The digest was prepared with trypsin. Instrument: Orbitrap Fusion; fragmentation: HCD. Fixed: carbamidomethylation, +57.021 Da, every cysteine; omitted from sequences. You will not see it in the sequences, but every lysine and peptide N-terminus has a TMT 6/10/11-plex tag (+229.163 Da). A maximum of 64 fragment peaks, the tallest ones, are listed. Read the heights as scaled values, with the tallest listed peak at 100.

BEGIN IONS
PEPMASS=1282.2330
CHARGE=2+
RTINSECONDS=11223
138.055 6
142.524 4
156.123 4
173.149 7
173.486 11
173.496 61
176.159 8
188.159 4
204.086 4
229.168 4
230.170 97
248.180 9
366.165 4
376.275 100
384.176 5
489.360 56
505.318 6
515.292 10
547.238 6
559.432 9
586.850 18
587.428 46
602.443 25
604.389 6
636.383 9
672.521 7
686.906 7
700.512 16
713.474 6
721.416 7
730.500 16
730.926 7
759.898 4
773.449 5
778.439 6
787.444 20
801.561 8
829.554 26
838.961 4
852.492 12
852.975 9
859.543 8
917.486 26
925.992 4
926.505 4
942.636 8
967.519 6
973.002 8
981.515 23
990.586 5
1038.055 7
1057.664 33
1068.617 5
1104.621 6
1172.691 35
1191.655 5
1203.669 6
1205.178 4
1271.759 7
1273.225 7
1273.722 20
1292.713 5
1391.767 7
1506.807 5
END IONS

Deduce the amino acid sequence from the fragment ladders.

A neutral mass of 2562.451 Da follows from the precursor at m/z 1282.2330 with charge 2+.

y-ion series, C-terminus onward, starting at 19.018 (water plus a proton):
y1 376.275: +357.257 = K(+229.16)
y2 489.360: +113.085 = L/I
y3 602.443: +113.083 = L/I
y4 730.500: +128.057 = Q
y5 859.543: +129.043 = E
y6 990.586: +131.043 = M
y7 1104.621: +114.035 = N
y8 1191.655: +87.034 = S
y9 1292.713: +101.058 = T
y10 1391.767: +99.054 = V
y11 1506.807: +115.040 = D
Delta mass, final y ion to intact peptide (MH+): 1056.65 = an unresolved gap

Starting from a proton (1.007), the b series reads from the N-terminus:
b1 587.428: +586.421 = K(+229.16) with the terminal +229.16
b2 700.512: +113.084 = L/I
b3 829.554: +129.042 = E
b4 942.636: +113.082 = L/I
b5 1057.664: +115.028 = D
b6 1172.691: +115.027 = D
b7 1271.759: +99.068 = V

Matched to KLELDDVTSNMEQIIK, 2562.455 Da calc. The ladders do not distinguish L from I.

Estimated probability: 0.99
Fragment matches: whole tag 230.170, y1 376.275, y2 489.360, a1 559.432, b1 587.428, y3 602.443, a2 672.521, b8++ 686.906, b2 700.512, y4-NH3 713.474, b9-H2O++ 721.416, y4 730.500, b10-H2O++ 778.439, b10++ 787.444, a3 801.561, b3 829.554, y5 859.543, b12++ 917.486, b4 942.636, b13-NH3++ 973.002, b13++ 981.515, y6 990.586, b14++ 1038.055, b5 1057.664, y7 1104.621, b6 1172.691, y8 1191.655, b7 1271.759, prec-H2O++ 1273.225, prec-NH3++ 1273.722, y9 1292.713, y10 1391.767, y11 1506.807